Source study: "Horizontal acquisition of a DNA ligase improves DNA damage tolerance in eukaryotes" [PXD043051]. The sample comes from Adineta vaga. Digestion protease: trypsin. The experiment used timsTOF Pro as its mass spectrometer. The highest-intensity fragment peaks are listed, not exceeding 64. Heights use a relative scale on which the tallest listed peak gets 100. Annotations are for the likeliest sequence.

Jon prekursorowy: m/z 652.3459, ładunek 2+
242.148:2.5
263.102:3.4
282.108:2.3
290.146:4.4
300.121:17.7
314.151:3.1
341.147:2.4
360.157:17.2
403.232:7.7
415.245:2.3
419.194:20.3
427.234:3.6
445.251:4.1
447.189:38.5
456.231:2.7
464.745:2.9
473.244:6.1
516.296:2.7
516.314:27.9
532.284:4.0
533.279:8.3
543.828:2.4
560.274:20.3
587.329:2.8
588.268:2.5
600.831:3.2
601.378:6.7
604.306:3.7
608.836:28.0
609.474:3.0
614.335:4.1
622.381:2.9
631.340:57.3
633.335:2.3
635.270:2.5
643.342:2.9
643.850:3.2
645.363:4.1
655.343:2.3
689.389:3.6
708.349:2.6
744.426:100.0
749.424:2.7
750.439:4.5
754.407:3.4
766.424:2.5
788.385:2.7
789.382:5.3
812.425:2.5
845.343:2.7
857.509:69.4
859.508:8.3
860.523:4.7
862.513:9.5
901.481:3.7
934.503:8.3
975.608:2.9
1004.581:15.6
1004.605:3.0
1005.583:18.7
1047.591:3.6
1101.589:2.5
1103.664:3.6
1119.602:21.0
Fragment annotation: y2 +N[+0.9840]R at 290.146 | y3 +L at 403.232 | y4 +I at 516.314 | y5 +D at 631.340 | y6 +L at 744.426 | y7 +I at 857.509 | y8 +F at 1004.581 | y9 +D at 1119.602 | y10 2+ +P at 608.836 | b3 +SPD at 300.121 | b4 +F at 447.189 | b5 +I at 560.274 | b7 +LD at 788.385 | b8 +I at 901.481 | y9-H2O at 1101.589 | b3-H2O at 282.108 | b6-H2O at 655.343 | a4 at 419.194 | prec-H2O 2+ at 643.342 | DF internal at 263.102 | PDF internal at 360.157 | PDFI internal at 473.244 | y8 isotope at 1005.583
Ranked matches:
1) SPDFILDILN[+0.9840]R: very strong
Elemental formula: C59H94N14O19
Theoretical neutral mass: 1302.6820 Da
Precursor error: -3.6 ppm
Cleavages seen: 9 of 10
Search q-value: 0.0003